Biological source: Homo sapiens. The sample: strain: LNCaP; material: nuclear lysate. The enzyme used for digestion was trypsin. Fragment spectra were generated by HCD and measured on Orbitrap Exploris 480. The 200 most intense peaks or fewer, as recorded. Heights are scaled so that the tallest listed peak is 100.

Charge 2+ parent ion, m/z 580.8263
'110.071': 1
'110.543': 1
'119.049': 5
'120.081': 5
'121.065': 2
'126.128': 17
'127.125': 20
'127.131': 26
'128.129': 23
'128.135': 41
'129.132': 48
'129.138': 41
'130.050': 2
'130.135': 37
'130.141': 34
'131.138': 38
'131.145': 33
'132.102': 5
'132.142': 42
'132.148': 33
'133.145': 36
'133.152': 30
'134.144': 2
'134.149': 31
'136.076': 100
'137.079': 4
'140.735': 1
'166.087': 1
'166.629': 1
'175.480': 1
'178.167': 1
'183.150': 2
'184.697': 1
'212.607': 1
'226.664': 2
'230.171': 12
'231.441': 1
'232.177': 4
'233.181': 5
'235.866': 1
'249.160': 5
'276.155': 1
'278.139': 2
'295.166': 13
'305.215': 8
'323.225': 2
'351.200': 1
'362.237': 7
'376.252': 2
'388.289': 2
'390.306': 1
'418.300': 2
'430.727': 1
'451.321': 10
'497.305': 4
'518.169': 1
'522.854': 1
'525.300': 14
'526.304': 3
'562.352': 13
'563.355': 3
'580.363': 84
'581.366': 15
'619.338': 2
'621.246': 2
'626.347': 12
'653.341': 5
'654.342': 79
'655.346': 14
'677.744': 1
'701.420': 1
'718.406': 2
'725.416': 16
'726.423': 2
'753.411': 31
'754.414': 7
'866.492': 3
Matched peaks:
ion	m/z
y2 +YL	295.166
b1 +(+304.21)-G	362.237
b2 +Y	525.300
b3 +E	654.342
b4 +V	753.411
b5 +I	866.492
a2	497.305
a3	626.347
a4	725.416
immonium Y	136.076
whole tag	305.215
reporter ion	126.128
reporter ion	127.125
reporter ion	127.131
reporter ion	128.129
reporter ion	128.135
reporter ion	129.132
reporter ion	129.138
reporter ion	130.135
reporter ion	130.141
reporter ion	131.138
reporter ion	131.145
reporter ion	132.142
reporter ion	132.148
reporter ion	133.145
reporter ion	133.152
reporter ion	134.144
reporter ion	134.149
immonium Y isotope	137.079
b2 isotope	526.304
b3 isotope	655.346
a4 isotope	726.423
b4 isotope	754.414
ID: (+304.21)-GYEVIYL 85%
Mass error: -6.0 ppm
Backbone bonds with an ion: 5 of 6
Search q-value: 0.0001
Precursor neutral mass: 1159.638 Da
Specificity: one end was not made by the enzyme